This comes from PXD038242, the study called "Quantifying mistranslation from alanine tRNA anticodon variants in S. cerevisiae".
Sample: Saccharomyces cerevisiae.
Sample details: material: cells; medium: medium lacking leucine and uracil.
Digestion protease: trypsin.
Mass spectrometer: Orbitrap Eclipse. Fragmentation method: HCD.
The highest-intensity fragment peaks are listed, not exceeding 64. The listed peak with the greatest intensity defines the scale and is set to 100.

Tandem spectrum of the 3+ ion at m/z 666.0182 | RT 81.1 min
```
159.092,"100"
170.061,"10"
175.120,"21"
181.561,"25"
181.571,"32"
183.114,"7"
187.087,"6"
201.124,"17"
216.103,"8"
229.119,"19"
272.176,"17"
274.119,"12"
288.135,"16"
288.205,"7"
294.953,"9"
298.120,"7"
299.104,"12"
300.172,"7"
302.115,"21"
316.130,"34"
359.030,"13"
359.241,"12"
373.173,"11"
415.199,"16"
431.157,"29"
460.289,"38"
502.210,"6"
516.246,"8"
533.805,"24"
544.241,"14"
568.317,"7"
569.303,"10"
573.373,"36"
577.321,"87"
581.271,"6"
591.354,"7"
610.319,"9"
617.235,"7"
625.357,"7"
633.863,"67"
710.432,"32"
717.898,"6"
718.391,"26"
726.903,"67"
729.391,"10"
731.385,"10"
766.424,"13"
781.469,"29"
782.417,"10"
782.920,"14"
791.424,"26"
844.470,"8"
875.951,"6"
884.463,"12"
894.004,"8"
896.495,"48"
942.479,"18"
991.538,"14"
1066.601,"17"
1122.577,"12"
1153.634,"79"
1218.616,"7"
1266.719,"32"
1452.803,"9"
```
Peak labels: {"y1+ +R": 175.120, "y2+ +L": 288.205, "y3+ +A": 359.241, "y4+ +T": 460.289, "y5+ +I": 573.373, "y6+ +H": 710.432, "y7+ +A": 781.469, "y8+ +D": 896.495, "y9+ +K[Acetyl]": 1066.601, "y9++": 533.805, "y10+ +S": 1153.634, "y10++": 577.321, "y11+ +L": 1266.719, "y11++": 633.863, "y12+ +W": 1452.803, "y12++": 726.903, "y13++ +E": 791.424, "y14++ +W": 884.463, "b2+ +ID": 229.119, "b3+ +W": 415.199, "b4+ +E": 544.241, "y10-H2O++": 568.317, "y12-H2O++": 717.898, "y12-NH3++": 718.391, "y13-H2O++": 782.417, "y14-NH3++": 875.951, "a2+": 201.124, "a4+": 516.246, "int WL-CO": 272.176, "int DW-CO": 274.119, "int WE-CO": 288.135, "int WE-H2O": 298.120, "int WL": 300.172, "int DW": 302.115, "int WE": 316.130, "int SK[Acetyl]D": 373.173, "int DWE": 431.157, "int WEW": 502.210, "int DWEW": 617.235, "immonium W": 159.092, "y13-H2O++ iso1": 782.920}
Top candidate: IDWEWLSK[Acetyl]DAHITALR
Assignment confidence: 99%
Chemical formula: C92H138N24O26
Monoisotopic mass: 1995.0214 Da
Backbone bonds with an ion: 14 of 15
Source protein: Uncharacterized glycosyl hydrolase YBR056W (YBR056W, P38081)
Location: 109-124